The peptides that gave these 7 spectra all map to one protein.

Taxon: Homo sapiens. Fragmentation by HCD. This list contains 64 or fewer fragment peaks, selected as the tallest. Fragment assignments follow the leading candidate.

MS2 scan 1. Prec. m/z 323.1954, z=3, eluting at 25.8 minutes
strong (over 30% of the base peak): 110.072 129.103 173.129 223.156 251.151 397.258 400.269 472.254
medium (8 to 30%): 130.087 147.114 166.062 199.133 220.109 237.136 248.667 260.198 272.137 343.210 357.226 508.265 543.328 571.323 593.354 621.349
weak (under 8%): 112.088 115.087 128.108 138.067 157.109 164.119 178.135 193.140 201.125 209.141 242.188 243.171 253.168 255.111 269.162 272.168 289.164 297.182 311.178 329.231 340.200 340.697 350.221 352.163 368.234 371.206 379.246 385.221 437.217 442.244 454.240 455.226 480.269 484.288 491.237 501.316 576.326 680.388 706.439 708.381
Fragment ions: y1 (147.114); y2 (260.198); y3 (397.258); y3²⁺ (199.133); y4²⁺ (248.667); b2 (201.125); b3 (357.226); b4 (472.254); b5 (571.323); b6 (708.381); y1-H2O (129.103); y1-NH3 (130.087); y2-H2O (242.188); y2-NH3 (243.171); y3-H2O (379.246); b3-NH3 (340.200); b4-H2O (454.240); b4-NH3 (455.226); a2 (173.129); a3 (329.231); a5 (543.328); a6 (680.388); prec²⁺ (484.288); int VH-CO (209.141); int HI-CO (223.156); int VH (237.136); int HI (251.151); int RD (272.137); int VHI (350.221); int DVH (352.163); int RDV (371.206); int IRD (385.221); int RDVH (508.265); immonium H (110.072); immonium R-NH3 (112.088)
Ranking:
* SIRDVHIK (prob. 99%)

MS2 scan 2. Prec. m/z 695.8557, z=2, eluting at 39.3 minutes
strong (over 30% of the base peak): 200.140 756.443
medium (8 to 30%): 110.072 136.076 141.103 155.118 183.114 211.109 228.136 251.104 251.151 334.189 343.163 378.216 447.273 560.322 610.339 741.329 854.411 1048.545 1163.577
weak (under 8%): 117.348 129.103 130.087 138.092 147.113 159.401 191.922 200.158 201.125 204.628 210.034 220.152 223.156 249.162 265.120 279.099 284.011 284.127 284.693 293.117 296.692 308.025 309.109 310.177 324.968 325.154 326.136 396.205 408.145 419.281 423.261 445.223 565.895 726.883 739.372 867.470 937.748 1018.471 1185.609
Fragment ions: y1 (147.113); y2 (310.177); y3 (423.261); y4 (560.322); y6 (756.443); y8 (1048.545); y9 (1163.577); b2 (228.136); b3 (343.163); y1-H2O (129.103); y1-NH3 (130.087); y7-H2O (867.470); b2-NH3 (211.109); b3-H2O (325.154); b3-NH3 (326.136); a2 (200.140); int HL-CO (223.156); int DY-CO (251.104); int HL (251.151); int YE-CO (265.120); int DY (279.099); int YE (293.117); int PVH (334.189); int PVHL (447.273); int PVHLY (610.339); immonium H (110.072); immonium Y (136.076)
Ranking:
* NIDYEPVHLYK (prob. 99%)

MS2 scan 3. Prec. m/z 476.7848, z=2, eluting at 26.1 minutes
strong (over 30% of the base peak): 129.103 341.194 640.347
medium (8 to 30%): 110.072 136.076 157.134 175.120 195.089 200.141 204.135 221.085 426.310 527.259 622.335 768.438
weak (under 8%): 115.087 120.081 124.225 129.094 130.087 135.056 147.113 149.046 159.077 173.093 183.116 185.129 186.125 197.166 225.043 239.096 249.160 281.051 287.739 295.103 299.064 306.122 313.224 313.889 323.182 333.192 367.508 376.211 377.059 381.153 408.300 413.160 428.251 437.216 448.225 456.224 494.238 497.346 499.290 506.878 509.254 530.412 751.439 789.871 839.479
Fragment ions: y1 (147.113); y2 (204.135); y3 (341.194); y4 (456.224); y5 (527.259); y6 (640.347); y7 (768.438); y8 (839.479); b2 (185.129); b3 (313.224); b4 (426.310); b5 (497.346); y1-H2O (129.103); y1-NH3 (130.087); y2-H2O (186.125); y3-H2O (323.182); y5-H2O (509.254); y6-H2O (622.335); y7-NH3²⁺ (376.211); b4-H2O (408.300); a2 (157.134); int HG (195.089); int AK (200.141); int ADHG (381.153); int KLAD (428.251); int LADH (437.216); immonium H (110.072)
Ranking:
* LAKLADHGK (prob. 99%)

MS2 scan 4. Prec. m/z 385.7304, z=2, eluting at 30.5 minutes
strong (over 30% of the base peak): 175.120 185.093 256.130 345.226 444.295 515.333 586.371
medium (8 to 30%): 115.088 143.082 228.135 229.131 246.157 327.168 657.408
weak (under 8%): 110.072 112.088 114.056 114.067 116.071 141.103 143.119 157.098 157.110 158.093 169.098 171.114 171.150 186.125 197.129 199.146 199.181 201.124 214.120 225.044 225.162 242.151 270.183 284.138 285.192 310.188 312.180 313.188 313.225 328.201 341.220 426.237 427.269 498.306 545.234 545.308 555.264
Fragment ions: y1 (175.120); y2 (246.157); y3 (345.226); y4 (444.295); y5 (515.333); y6 (586.371); y7 (657.408); b1 (114.056); b2 (185.093); b3 (256.130); b4 (327.168); b5 (426.237); y1-H2O (157.110); y1-NH3 (158.093); y2-NH3 (229.131); y3-NH3 (328.201); y4-NH3 (427.269); y5-NH3 (498.306); a2 (157.098); a3 (228.135); int AA-CO (115.088); int AA (143.082); int AV-CO (143.119); int AV (171.114); int VV-CO (171.150); int VV (199.146); int AAA (214.120); int AAV (242.151); int AVV (270.183); int AAAV (313.188); int AAVV (341.220); immonium R-NH3 (112.088)
Ranking:
* (+42.01)-AAAAVVAR (prob. 99%)

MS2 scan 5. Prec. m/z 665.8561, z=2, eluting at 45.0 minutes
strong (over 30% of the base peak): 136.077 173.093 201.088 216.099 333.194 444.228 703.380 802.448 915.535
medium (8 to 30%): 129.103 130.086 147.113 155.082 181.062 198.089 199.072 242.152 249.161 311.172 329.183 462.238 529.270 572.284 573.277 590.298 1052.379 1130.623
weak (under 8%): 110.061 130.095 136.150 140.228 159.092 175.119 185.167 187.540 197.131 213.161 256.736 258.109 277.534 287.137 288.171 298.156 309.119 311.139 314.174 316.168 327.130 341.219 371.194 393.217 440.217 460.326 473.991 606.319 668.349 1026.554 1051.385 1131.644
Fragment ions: y1 (147.113); y2 (333.194); y3 (462.238); y4 (590.298); y5 (703.380); y6 (802.448); y7 (915.535); y9 (1130.623); b2 (201.088); b5 (529.270); y1-H2O (129.103); y1-NH3 (130.086); y2-NH3 (316.168); y3-H2O (444.228); y4-H2O (572.284); y6-NH3²⁺ (393.217); a2 (173.093); int LV-CO (185.167); int SQ-H2O (198.089); int LV (213.161); int SQ (216.099); int QL (242.152); int QE (258.109); int SQL-H2O (311.172); int SQL (329.183); int QLV (341.219); int LQE (371.194); immonium W (159.092)
Ranking:
* AESQLVLQEWK (prob. 99%)

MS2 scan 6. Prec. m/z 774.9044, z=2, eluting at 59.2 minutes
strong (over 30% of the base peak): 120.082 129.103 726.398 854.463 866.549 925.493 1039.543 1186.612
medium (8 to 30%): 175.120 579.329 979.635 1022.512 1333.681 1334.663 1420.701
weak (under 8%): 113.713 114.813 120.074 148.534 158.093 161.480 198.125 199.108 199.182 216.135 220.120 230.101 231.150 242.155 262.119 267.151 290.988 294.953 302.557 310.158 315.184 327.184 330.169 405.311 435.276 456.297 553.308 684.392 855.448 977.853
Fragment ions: y1 (175.120); y3 (435.276); y5 (579.329); y6 (726.398); y7 (854.463); y8 (925.493); y9 (1039.543); y10 (1186.612); y11 (1333.681); y12 (1420.701); b2 (216.135); y1-NH3 (158.093); y9-NH3 (1022.512); b2-H2O (198.125); b2-NH3 (199.108); int FN (262.119); immonium F (120.082)
Ranking:
* KSFFNAQFGSLFR (prob. 99%)

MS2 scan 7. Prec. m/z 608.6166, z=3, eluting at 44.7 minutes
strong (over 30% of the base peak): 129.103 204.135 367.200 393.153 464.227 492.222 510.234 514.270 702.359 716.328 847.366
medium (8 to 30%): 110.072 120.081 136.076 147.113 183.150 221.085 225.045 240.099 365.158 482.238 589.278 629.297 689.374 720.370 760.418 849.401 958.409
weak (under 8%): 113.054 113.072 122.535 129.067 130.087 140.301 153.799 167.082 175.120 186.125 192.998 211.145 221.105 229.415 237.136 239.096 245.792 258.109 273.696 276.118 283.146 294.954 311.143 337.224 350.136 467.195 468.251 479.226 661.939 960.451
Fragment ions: y1 (147.113); y2 (204.135); y3 (367.200); y4 (514.270); y5 (629.297); y6 (716.328); y7 (847.366); b5 (510.234); b7 (720.370); y1-H2O (129.103); y1-NH3 (130.087); y2-H2O (186.125); y8-NH3 (958.409); b4-H2O (393.153); b5-H2O (492.222); b6-H2O (589.278); b7-H2O (702.359); b9-NH3 (960.451); a5 (482.238); int PL-CO (183.150); int PL (211.145); int HV (237.136); int EQ-H2O (240.099); int EQ (258.109); int SDF (350.136); int PLEQ (468.251); immonium H (110.072); immonium F (120.081); immonium Y (136.076)
Ranking:
* EGSHVPLEQMSDFYGK (prob. 99%)

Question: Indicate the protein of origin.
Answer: 5'-nucleotidase domain-containing protein 3 (NT5DC3, Q86UY8).

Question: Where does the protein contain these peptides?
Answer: AAAAVVAR (4-11), EGSHVPLEQMSDFYGK (190-205), NIDYEPVHLYK (238-248), SIRDVHIK (253-260), LAKLADHGK (285-293), AESQLVLQEWK (448-458), KSFFNAQFGSLFR (469-481).

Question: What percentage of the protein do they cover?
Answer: The sequence coverage is 76 of 548 residues, equal to 14%.